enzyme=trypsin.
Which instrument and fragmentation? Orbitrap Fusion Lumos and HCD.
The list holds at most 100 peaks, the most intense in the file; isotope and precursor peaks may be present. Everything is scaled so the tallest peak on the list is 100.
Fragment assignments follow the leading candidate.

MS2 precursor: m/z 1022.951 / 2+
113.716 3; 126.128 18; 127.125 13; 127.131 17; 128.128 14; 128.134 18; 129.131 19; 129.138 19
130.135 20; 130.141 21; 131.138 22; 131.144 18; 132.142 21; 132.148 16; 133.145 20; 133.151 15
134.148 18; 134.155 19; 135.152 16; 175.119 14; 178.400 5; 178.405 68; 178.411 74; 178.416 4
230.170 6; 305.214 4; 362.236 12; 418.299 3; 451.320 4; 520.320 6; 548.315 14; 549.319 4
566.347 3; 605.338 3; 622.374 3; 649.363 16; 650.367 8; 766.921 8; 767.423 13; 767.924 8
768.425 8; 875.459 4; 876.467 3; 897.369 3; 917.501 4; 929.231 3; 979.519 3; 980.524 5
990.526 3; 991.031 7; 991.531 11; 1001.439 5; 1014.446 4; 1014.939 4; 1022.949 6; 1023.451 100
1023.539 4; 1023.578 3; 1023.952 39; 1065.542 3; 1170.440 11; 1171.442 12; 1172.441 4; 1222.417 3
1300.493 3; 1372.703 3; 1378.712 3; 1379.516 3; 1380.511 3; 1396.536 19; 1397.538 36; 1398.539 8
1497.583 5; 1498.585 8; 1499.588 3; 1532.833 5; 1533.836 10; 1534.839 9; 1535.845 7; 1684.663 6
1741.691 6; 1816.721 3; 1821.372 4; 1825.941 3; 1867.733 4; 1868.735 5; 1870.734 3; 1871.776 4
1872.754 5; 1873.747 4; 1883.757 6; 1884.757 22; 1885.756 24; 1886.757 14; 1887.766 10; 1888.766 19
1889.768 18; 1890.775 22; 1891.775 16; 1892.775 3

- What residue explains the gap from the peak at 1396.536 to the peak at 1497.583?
  A gap of 101.047 fits threonine (T), residue mass 101.048.

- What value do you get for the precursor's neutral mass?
  (m/z − 1.00728) × 2 = 2043.887 Da.

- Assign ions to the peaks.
  y1 at 175.119, y10 at 1170.440, y12 at 1396.536, y13 at 1497.583, b1 at 362.236, b2 at 548.315, b3 at 649.363, b5 at 875.459, y12-NH3 at 1379.516, a2 at 520.320, prec-NH3²⁺ at 1014.446, prec²⁺ at 1022.949, cleaved tag at 305.214, reporter at 126.128, reporter at 127.125, reporter at 127.131, reporter at 128.128, reporter at 128.134, reporter at 129.131, reporter at 129.138, reporter at 130.135, reporter at 130.141, reporter at 131.138, reporter at 131.144, reporter at 132.142, reporter at 132.148, reporter at 133.145, reporter at 133.151, reporter at 134.148, reporter at 134.155, reporter at 135.152, b2 M+1 at 549.319, b3 M+1 at 650.367, b5 M+1 at 876.467, prec-NH3²⁺ M+1 at 1014.939, y10 M+1 at 1171.442, y10 M+2 at 1172.441, y12-NH3 M+1 at 1380.511, y13 M+1 at 1498.585, y13 M+2 at 1499.588

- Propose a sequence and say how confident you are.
  [+304.2071]-GWTPEGGC[+57.0215]GFC[+57.0215]NQDR (very high)